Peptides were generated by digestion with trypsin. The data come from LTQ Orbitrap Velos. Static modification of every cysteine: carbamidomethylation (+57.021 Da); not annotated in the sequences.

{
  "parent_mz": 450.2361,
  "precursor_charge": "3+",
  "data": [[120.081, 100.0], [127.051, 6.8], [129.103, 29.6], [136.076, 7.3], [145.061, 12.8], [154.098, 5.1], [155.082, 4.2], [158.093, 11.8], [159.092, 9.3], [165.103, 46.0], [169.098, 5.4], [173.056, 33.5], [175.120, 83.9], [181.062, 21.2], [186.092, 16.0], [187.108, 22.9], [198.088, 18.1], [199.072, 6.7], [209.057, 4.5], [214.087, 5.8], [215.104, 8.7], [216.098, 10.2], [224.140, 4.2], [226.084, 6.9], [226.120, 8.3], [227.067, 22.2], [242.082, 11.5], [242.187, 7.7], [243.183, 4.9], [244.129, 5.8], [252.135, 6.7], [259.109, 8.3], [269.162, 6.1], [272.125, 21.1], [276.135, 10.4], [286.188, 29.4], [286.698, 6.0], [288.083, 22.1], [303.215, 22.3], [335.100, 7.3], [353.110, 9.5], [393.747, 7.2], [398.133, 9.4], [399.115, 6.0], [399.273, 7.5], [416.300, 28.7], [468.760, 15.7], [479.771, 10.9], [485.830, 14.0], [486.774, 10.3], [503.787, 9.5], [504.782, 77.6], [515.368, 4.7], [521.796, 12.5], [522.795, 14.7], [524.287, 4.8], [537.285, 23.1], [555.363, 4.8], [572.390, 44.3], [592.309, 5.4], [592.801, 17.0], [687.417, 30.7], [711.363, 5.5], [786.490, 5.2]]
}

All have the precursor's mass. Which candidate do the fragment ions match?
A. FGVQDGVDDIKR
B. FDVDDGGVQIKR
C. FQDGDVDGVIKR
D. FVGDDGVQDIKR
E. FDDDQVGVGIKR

Option: C; peptide: FQDGDVDGVIKR.

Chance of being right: 99%
What each peak is: y1 175.120; y2 303.215; y3 416.300; y4 515.368; y5 572.390; y5 2+ 286.698; y6 687.417; y7 786.490; y7 2+ 393.747; y9 2+ 479.771; y10 2+ 537.285; b2 276.135; y1-NH3 158.093; y2-NH3 286.188; y3-NH3 399.273; y5-NH3 555.363; y11-H2O 2+ 592.309; y11-NH3 2+ 592.801; b2-NH3 259.109; internal DG-CO 145.061; internal DG 173.056; internal DV-CO 187.108; internal DV 215.104; internal IK 242.187; internal GDV 272.125; internal DGD 288.083; F immonium 120.081